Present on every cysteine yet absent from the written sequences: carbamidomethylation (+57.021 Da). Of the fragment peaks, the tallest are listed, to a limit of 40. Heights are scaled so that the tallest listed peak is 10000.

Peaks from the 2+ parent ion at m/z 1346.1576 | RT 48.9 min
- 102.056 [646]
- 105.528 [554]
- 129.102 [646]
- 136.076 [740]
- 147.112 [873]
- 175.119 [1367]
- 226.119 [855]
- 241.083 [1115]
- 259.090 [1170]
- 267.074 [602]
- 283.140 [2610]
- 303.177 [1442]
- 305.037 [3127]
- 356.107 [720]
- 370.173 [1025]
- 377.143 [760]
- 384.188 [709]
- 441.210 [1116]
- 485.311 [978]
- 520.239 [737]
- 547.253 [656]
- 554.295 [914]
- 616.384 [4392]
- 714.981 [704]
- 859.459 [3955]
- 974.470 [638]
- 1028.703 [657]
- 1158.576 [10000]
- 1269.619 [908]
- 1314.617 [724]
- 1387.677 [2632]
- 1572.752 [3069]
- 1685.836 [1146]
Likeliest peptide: YSGSVAPANSALGQTQPSDQDTLVQR selected as M+1
Estimated confidence: strong
Modified residues: none; Molecular formula: C112H180N34O43; Monoisotopic mass: 2689.2944 Da; Matched intensity: 72%; Bond coverage: 8 of 25; Source protein: PDZ and LIM domain protein 5 (PDLIM5, Q96HC4); Position in protein: 382-407; Protein's organism: Homo sapiens; Precursor neutral mass: 2690.301 Da (M+1 peak)
Assignments:
- 102.056 [646] [none]
- 105.528 [554] [none]
- 129.102 [646] [none]
- 136.076 [740] [imm. Y]
- 147.112 [873] [none]
- 175.119 [1367] [y1]
- 226.119 [855] [internal QP]
- 241.083 [1115] [none]
- 259.090 [1170] [none]
- 267.074 [602] [none]
- 283.140 [2610] [internal PAN]
- 303.177 [1442] [y2]
- 305.037 [3127] [none]
- 356.107 [720] [none]
- 370.173 [1025] [internal PANS]
- 377.143 [760] [b4-H2O]
- 384.188 [709] [none]
- 441.210 [1116] [internal PANSA]
- 485.311 [978] [none]
- 520.239 [737] [none]
- 547.253 [656] [b6-H2O]
- 554.295 [914] [internal PANSAL]
- 616.384 [4392] [y5]
- 714.981 [704] [none]
- 859.459 [3955] [y7]
- 974.470 [638] [none]
- 1028.703 [657] [none]
- 1158.576 [10000] [y10]
- 1269.619 [908] [y11-NH3]
- 1314.617 [724] [none]
- 1387.677 [2632] [y12]
- 1572.752 [3069] [y14]
- 1685.836 [1146] [y15]

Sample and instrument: The sample derives from Homo sapiens. Sample details: material: kidney tissue; method: LC-MS/MS, Q Exactive HF. Precursor fragmentation: HCD.